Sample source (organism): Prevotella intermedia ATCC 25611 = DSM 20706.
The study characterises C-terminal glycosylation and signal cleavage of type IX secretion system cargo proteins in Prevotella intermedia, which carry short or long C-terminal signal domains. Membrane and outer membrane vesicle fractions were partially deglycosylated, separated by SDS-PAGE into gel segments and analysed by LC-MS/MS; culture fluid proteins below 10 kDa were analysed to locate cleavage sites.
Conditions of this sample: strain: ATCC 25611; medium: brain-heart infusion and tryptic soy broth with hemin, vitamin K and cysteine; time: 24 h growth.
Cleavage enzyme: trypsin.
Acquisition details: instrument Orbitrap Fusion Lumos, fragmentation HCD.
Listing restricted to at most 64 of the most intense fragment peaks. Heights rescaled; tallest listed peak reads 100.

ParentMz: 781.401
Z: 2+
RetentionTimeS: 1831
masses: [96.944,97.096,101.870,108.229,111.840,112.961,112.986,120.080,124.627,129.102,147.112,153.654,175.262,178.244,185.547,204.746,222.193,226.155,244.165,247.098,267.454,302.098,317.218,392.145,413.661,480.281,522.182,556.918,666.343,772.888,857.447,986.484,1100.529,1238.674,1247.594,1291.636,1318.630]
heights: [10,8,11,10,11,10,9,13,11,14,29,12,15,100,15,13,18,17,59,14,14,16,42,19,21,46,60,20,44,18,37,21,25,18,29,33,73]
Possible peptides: {"RGLSTAVGDEGGFAPK": 0.90}
Molecular formula: C67H108N20O23
Calculated monoisotopic mass: 1560.7896 Da
Matched intensity: 38%
From protein: Enolase (eno, A0A2A6EF08)
Precursor neutral mass: 1560.787 Da
Assigned peaks: 120.080 -> immonium F; 129.102 -> y1-H2O; 147.112 -> y1; 226.155 -> y2-H2O; 244.165 -> y2; 302.098 -> internal-GDE; 772.888 -> prec-NH3(2+); 857.447 -> b9; 986.484 -> b10; 1100.529 -> b12; 1247.594 -> b13; 1318.630 -> b14